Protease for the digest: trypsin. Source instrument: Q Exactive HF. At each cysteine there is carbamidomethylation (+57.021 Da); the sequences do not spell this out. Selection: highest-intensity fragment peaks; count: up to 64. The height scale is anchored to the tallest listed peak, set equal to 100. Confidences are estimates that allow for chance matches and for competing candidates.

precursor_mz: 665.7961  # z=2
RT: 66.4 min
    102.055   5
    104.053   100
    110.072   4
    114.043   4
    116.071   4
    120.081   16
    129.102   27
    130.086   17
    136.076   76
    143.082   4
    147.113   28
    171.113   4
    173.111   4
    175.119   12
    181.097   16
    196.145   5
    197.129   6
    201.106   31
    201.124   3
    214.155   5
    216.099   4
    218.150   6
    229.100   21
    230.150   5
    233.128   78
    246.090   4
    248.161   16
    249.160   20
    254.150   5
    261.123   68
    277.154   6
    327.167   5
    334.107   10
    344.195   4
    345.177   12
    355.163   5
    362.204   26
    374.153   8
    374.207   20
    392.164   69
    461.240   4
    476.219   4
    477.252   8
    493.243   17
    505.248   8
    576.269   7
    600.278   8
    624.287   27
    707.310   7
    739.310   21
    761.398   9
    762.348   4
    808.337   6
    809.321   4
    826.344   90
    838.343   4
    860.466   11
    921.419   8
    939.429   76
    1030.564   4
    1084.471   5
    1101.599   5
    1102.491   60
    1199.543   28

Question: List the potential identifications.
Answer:
1) MPYLSDMMNTK (confidence 0.99)

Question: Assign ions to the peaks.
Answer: M immonium at 104.053, y7 at 826.344, internal PY-CO at 233.128, y8 at 939.429, Y immonium at 136.076, b3 at 392.164, internal PY at 261.123, y9 at 1102.491, a2 at 201.106, y1 at 147.113, y10 at 1199.543, y1-H2O at 129.102, y5 at 624.287, y3 at 362.204, b2 at 229.100, y6 at 739.310, internal PYL at 374.207, internal YL-CO at 249.160, y1-NH3 at 130.086, y4 at 493.243, y2 at 248.161, y3-NH3 at 345.177, internal SDM at 334.107, y10²⁺ at 600.278, b4 at 505.248, a4 at 477.252, b3-H2O at 374.153, y8-H2O at 921.419, b6 at 707.310, internal PYLSD at 576.269, internal YL at 277.154, y7-H2O at 808.337, y2-H2O at 230.150, y9-H2O at 1084.471, y7-NH3 at 809.321, y3-H2O at 344.195, b7 at 838.343, y4-NH3 at 476.219, internal MN at 246.090, internal PYLS at 461.240, internal NT at 216.099, internal LS at 201.124

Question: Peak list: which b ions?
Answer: b2, b3, b4, b6 and b7.

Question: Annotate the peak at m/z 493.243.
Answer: m/z 493.243 corresponds to y4, i.e. the last 4 residues (MNTK), charge 1+.